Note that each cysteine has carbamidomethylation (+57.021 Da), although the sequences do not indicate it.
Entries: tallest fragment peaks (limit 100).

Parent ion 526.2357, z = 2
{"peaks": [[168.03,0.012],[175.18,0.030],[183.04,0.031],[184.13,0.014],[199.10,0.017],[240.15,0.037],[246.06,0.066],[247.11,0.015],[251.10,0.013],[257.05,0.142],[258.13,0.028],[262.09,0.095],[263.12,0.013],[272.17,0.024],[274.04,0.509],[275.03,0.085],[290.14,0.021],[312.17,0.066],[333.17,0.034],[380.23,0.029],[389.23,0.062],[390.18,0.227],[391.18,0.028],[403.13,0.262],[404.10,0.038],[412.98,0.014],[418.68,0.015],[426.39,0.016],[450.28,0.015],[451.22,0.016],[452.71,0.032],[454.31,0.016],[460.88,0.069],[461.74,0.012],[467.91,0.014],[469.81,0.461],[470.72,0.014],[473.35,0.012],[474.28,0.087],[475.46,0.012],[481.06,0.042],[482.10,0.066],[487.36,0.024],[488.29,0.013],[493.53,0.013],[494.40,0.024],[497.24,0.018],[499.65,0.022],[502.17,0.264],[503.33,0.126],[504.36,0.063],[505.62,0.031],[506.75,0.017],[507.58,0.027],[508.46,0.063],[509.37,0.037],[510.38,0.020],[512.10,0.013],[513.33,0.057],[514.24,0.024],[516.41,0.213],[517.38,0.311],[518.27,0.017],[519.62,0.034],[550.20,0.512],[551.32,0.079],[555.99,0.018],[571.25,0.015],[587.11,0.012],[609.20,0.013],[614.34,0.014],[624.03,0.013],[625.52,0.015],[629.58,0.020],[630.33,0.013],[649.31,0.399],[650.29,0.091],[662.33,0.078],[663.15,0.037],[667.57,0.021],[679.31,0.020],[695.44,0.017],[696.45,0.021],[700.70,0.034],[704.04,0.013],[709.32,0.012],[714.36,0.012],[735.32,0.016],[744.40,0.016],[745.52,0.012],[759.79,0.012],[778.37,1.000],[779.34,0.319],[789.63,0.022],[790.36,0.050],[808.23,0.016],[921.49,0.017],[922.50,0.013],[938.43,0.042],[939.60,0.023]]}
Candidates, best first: {"LCEVCGASR": "99%"}
Molecular formula: C40H70N14O15S2
Calculated monoisotopic mass: 1050.4587 Da
Mass error: -1.7 ppm
Matched intensity: 71%
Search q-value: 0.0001
Protein: RanBP2-type domain-containing protein (36E18.35, Q586P0)
Taxon: Trypanosoma brucei
Precursor neutral mass: 1050.457 Da
Order not shown by the fragments: none
Identified fragments: 175.18 is y1 | 246.06 is a2 | 257.05 is b2-NH3 | 262.09 is y2 | 274.04 is b2 | 333.17 is y3 | 390.18 is y4 | 391.18 is y4 isotope | 403.13 is b3 | 404.10 is b3 isotope | 469.81 is y8++ | 474.28 is a4 | 502.17 is b4 | 517.38 is precursor-H2O++ | 550.20 is y5 | 551.32 is y5 isotope | 649.31 is y6 | 650.29 is y6 isotope | 662.33 is b5 | 663.15 is b5 isotope | 778.37 is y7 | 779.34 is y7 isotope | 790.36 is b7 | 938.43 is y8 | 939.60 is y8 isotope

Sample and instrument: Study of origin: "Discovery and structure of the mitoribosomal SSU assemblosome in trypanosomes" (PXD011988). The analysed material came from Trypanosoma brucei brucei TREU927. Experimental condition: strain: TREU927; material: affinity-purified mitoribosomal small subunit assembly intermediate. Digestion was done with trypsin. Instrument of acquisition: LTQ Orbitrap Elite. Fragment tolerance: 0.5 m/z.